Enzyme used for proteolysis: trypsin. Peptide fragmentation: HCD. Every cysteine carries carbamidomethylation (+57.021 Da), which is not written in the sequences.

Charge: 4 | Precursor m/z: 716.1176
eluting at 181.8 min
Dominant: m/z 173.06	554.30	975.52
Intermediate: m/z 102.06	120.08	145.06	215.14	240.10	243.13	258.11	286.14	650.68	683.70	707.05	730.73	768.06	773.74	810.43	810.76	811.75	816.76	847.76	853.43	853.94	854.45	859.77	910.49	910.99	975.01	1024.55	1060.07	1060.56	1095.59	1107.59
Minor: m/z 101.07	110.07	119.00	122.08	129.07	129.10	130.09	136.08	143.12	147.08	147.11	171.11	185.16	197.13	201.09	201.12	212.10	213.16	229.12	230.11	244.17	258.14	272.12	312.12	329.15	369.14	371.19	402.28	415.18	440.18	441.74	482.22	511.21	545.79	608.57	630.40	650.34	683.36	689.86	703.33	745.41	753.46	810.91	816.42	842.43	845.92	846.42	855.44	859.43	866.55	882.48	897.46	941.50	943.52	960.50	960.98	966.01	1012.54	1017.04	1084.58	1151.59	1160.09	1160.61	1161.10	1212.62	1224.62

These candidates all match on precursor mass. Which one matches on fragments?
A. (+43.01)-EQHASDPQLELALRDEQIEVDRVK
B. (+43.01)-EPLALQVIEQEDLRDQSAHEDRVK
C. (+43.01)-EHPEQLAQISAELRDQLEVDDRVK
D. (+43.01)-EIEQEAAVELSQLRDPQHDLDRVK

Option D: (+43.01)-EIEQEAAVELSQLRDPQHDLDRVK. Matching b and y ions: 7 for A, 6 for B, 3 for C and 27 for D.

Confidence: confident
Fragment annotation:
101.07: imm(Q)
102.06: imm(E)
110.07: imm(H)
129.10: y1-H2O
130.09: y1-NH3
143.12: int(AV-CO)
145.06: a1
147.11: y1
171.11: int(AV)
173.06: b1
201.09: int(EA)
201.12: int(LS)
215.14: int(IE-CO)
229.12: int(VE)
230.11: int(EQ-CO)
240.10: int(EQ-H2O)
243.13: int(IE)
258.11: int(EQ)
258.14: a2
272.12: int(EAA)
286.14: b2
329.15: int(QEA)
371.19: int(IEQ)
402.28: y3
415.18: b3
441.74: y7++
545.79: y9-NH3++
554.30: y9++
630.40: y5
650.34: y16+++
650.68: y16+++ isotope
683.36: y17+++
689.86: y11++
707.05: y18+++
730.73: y19+++
745.41: y6
773.74: y20+++
810.43: y13++
816.42: y21+++
853.94: y14++
854.45: y14++ isotope
859.43: y22+++
882.48: y7
910.49: y15++
910.99: y15++ isotope
966.01: y16-H2O++
975.01: y16++
975.52: y16++ isotope
1024.55: y17++
1060.07: y18++
1060.56: y18++ isotope
1095.59: y19++
1107.59: y9
1151.59: y20-NH3++
1160.09: y20++